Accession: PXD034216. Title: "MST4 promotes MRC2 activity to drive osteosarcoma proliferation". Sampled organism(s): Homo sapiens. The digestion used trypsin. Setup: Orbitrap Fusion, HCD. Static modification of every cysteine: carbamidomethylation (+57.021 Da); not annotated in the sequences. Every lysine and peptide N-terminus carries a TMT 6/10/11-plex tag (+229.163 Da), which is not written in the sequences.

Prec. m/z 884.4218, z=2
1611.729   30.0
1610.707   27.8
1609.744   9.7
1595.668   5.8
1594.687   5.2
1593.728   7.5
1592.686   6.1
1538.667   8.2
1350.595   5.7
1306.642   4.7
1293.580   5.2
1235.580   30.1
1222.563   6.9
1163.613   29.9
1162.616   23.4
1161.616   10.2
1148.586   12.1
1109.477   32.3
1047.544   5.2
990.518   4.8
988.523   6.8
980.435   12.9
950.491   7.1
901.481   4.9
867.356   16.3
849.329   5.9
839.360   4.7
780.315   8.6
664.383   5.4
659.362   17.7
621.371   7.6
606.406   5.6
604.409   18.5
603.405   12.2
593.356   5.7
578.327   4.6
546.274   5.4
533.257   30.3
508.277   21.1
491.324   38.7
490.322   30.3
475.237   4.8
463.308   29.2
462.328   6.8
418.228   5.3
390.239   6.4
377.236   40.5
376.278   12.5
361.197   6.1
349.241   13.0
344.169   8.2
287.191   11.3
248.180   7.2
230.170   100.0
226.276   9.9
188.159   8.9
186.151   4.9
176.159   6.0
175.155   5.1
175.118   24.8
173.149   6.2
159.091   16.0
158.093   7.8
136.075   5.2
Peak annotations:
  230.170 cleaved tag
  1109.477 b8
  533.257 b3
  1235.580 y10
  175.118 y1
  659.362 y5
  867.356 b6
  159.091 imm W
  980.435 b7
  287.191 b1
  780.315 b5
  344.169 y2-NH3
  158.093 y1-NH3
  1593.728 b12
  1222.563 b9
  988.523 y8
  390.239 a2
  361.197 y2
  849.329 b6-H2O
  1350.595 y11
  546.274 y4
  418.228 b2
  1293.580 b10
  901.481 y7
  475.237 y3
  839.360 a6
Matches:
#1 GMDSCSLEIANWR (near certain)
Modifications: only the fixed ones
Calculated mass: 1766.8283 Da
Precursor mass error: +0.4 ppm
Share of listed intensity explained: 44%
Backbone bonds with an ion: 11 of 12
Protein's organism: Homo sapiens
Residues the ladder does not order: S4-C5